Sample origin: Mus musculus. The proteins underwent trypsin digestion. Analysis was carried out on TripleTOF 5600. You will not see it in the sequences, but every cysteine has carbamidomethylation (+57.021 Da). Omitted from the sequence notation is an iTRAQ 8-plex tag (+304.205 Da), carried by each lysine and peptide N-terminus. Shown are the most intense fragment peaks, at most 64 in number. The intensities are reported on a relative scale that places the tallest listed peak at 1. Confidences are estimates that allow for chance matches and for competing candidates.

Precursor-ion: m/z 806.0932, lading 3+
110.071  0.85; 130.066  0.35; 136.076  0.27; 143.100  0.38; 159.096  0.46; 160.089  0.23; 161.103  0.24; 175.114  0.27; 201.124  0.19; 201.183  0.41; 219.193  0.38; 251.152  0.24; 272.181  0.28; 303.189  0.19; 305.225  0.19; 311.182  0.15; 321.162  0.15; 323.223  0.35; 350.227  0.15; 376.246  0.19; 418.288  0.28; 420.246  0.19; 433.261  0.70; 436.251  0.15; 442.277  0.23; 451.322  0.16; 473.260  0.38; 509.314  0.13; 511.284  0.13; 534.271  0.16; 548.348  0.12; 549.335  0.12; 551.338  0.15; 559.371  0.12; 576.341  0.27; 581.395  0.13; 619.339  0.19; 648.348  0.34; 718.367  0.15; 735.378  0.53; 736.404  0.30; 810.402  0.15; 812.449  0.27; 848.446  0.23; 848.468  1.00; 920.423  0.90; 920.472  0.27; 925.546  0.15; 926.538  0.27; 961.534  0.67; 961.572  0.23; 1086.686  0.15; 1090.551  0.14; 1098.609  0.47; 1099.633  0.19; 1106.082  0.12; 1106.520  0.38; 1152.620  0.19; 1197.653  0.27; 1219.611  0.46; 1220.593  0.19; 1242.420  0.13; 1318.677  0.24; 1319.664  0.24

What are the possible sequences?
QWADDWLVHLISPNVYR
Estimated probability: 99%
Competing matches: none

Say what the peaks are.
imm(H)	110.071
imm(Y)	136.076
y2-NH3	321.162
y4-NH3	534.271
b2	619.339
y5	648.348
y6	735.378
y7	848.468
b5	920.423
y8	961.534
y9	1098.609
b6	1106.520
y10	1197.653
b7	1219.611
b8	1318.677

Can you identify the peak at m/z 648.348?
m/z 648.348 is identified as y5, representing the last 5 residues (PNVYR), charge 1+.

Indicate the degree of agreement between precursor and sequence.
Error in ppm: -2.7 (calculated m/z 806.0953).

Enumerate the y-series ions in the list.
y5, y6, y7, y8, y9 and y10.

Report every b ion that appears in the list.
b2, b5, b6, b7 and b8.